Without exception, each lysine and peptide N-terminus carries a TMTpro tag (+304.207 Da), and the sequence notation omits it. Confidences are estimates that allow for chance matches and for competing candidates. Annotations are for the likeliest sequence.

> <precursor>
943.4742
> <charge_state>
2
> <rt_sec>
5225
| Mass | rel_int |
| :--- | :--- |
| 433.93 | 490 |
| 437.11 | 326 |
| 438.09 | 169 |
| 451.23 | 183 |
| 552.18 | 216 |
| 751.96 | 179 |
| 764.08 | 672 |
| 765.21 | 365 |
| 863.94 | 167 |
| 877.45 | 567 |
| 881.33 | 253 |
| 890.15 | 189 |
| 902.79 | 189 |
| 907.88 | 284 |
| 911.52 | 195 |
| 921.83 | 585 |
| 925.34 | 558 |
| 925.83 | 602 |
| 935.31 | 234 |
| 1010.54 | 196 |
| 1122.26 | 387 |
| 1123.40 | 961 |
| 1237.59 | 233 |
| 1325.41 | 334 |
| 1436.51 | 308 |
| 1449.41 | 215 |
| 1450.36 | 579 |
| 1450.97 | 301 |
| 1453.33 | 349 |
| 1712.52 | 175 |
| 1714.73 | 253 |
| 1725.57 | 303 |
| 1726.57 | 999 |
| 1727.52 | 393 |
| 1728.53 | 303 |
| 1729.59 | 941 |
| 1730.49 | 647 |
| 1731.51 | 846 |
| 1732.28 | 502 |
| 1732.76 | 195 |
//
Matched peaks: 437.11 (y3), 552.18 (y4), 751.96 (y6), 881.33 (y7), 1122.26 (y9), 1237.59 (y10), 433.93 (b1), 764.08 (b4), 877.45 (b5), 1449.41 (b10), 935.31 (precursor-17(2+)), 765.21 (b4 isotope)
Best hit: EQSDIQETVDVYR
Confidence: high, 99%
Modifications: only the fixed ones | Chemical formula: C74[13C]7H129N19[15N]2O30 | Calculated monoisotopic mass: 1884.9390 Da | Precursor error: -2.7 ppm | Order taken from the database: Q2-S3, T8-V9, V11-R13

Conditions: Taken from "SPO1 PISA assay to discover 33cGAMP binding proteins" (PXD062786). Species sampled: Bacillus phage SPO1. Sample conditions: material: phage-infected cell lysate; extract: soluble protein after heat treatment (PISA); multiplexed conditions: buffer control, 3′3′-cGAMP 200 µM, 3′3′-cGG 200 µM; heat gradient 48–58 °C. Digestion of the proteins employed trypsin. Acquired on Orbitrap Eclipse with CID. The fragment scans are low resolution (about ±0.5 m/z).